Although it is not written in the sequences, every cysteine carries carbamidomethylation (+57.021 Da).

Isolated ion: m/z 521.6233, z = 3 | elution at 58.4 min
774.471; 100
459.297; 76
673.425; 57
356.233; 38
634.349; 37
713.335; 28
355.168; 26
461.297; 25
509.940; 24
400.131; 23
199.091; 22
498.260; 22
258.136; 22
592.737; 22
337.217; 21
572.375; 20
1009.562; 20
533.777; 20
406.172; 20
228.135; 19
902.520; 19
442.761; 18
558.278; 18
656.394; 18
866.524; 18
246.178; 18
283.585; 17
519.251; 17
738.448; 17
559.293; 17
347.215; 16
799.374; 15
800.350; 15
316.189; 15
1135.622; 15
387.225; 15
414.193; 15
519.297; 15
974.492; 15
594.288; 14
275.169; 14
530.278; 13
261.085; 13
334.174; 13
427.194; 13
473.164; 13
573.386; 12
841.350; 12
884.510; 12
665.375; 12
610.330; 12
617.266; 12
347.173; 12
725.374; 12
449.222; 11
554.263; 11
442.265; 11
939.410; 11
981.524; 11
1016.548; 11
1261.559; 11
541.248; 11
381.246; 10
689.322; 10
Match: GVNIYNQTTLALQK
Estimated confidence: strong, 90%
Modified residues: none | Calculated monoisotopic mass: 1561.8464 Da | Mass error: +1.1 ppm | Matched intensity: 33% | Backbone bonds with an ion: 6 of 13 | Protein match: Uncharacterized conserved protein (SAMN05444388_11022, A0A1M5SJA8) | Protein positions: 256-269 | Precursor neutral mass: 1561.848 Da
Interpreted peaks: 275.17: y2 | 316.19: internal TTL | 337.22: y6^2+ | 387.23: internal TTLA | 406.17: internal YNQ | 442.27: y4-NH3 | 442.76: y8-H2O^2+ | 459.30: y4 | 572.38: y5 | 656.39: y6-NH3 | 673.43: y6 | 774.47: y7 | 884.51: y8-H2O | 902.52: y8

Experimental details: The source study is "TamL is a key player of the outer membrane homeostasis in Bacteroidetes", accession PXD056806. The sample under study is from Flavobacterium johnsoniae. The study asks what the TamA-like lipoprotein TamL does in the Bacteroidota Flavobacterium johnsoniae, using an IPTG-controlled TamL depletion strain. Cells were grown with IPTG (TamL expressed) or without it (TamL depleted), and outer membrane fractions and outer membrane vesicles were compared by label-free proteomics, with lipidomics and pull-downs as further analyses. Recorded for this sample: medium: CYE medium. The digesting enzyme was trypsin. Data were collected on timsTOF Pro.